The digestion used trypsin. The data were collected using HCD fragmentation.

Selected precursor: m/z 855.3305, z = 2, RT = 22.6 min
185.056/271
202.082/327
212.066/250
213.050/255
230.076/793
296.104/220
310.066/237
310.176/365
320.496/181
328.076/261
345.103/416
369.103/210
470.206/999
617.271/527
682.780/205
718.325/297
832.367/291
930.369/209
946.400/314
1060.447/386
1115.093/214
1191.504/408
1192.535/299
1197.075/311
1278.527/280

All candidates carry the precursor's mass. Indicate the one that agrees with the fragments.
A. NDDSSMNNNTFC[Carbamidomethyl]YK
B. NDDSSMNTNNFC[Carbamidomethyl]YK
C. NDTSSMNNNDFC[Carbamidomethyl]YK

Answer: A
Count the b and y ions that match: 11 for A, 9 for B and 4 for C.

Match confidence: firm, 99%
Fragment ions:
202.082	a_2
212.066	b_2-H2O
213.050	b_2-NH3
230.076	b_2
310.176	y_2
328.076	b_3-NH3
345.103	b_3
470.206	y_3
617.271	y_4
718.325	y_5
832.367	y_6
946.400	y_7
1060.447	y_8
1191.504	y_9
1278.527	y_10